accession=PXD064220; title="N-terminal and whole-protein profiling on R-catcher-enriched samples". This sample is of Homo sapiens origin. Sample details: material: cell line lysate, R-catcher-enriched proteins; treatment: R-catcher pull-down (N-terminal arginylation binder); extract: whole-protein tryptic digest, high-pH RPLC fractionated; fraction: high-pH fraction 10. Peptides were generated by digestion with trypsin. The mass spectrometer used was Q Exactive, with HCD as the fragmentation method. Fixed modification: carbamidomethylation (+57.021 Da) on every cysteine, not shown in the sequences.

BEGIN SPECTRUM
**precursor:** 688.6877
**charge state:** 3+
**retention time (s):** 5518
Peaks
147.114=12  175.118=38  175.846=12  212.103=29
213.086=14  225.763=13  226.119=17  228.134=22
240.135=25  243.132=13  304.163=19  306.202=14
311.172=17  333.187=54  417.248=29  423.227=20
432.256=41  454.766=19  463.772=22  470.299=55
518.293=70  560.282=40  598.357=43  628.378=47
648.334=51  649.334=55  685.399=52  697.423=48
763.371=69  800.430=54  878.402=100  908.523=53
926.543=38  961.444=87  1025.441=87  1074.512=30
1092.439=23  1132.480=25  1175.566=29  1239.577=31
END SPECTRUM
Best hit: KELVQVQTLM(ox)DNMTLER (prob. 99%)
Modifications: oxidation on M10; Elemental formula: C86H150N24O30S2; Cleavages seen: 13 of 16; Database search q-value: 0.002; Protein's organism: Homo sapiens; Measured neutral mass: 2063.041 Da; Residues the ladder does not order: K1-V4
Peak identities:
878.402	y7
961.444	y8-CH4SO
1025.441	y8
518.293	y4
763.371	y6
470.299	b4
649.334	y5
908.523	b8-H2O
697.423	b6
598.357	b5
926.543	b8
175.118	y1
1239.577	y10
417.248	y3
240.135	b2-H2O
463.772	b8 2+
228.134	int. VQ
454.766	b8-H2O 2+
304.163	y2